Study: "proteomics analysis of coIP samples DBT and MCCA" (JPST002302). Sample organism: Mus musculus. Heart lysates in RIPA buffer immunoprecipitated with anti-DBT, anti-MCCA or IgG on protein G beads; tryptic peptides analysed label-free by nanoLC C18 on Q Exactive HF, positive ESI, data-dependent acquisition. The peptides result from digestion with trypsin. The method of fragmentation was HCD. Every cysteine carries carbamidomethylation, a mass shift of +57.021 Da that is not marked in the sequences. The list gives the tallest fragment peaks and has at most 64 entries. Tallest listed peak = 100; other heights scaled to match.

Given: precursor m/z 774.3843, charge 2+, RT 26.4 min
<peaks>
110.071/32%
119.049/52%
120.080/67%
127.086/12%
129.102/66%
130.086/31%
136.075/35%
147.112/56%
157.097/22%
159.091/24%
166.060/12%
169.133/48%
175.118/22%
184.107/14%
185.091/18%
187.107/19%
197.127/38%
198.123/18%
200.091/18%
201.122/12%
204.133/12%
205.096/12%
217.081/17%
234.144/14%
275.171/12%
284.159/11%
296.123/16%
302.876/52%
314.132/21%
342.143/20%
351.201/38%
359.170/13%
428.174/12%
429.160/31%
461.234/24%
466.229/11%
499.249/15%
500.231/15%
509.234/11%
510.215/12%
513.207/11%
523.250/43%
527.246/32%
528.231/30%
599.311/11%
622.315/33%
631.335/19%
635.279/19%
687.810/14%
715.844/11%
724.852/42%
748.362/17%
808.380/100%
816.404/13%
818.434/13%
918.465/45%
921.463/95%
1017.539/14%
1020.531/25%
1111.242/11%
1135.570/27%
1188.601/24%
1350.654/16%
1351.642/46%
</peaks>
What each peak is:
- 808.380: y8
- 921.463: y9
- 120.080: imm F
- 129.102: y1-H2O
- 147.112: y1
- 169.133: a2
- 1351.642: y13
- 523.250: y5
- 724.852: y14²⁺
- 351.201: y3
- 197.127: b2
- 622.315: y6
- 130.086: y1-NH3
- 429.160: int(PSEN[Deamidated])
- 528.231: b5
- 1135.570: y11
- 1020.531: y10
- 461.234: y9²⁺
- 157.097: int(VG)
- 314.132: int(PSE)
- 185.091: int(PS)
- 217.081: int(SE)
- 296.123: int(PSE-H2O)
- 500.231: a5
- 205.096: int(GF)
- 510.215: b5-H2O
- 284.159: b3
- 466.229: y4
- 715.844: y14-H2O²⁺
Interpretation: VPSEN[Deamidated]VLGEVGDGFK, fairly high
PTMs: deamidation on N5; Calculated mass: 1546.7515 Da; Precursor mass error: +1.6 ppm; Explained intensity: 59%; Source protein: Very long-chain specific acyl-CoA dehydrogenase, mitochondrial (Acadvl, P50544); Taxon: Mus musculus; Neutral mass: 1546.754 Da; Order taken from the database: G8-E9, G13-F14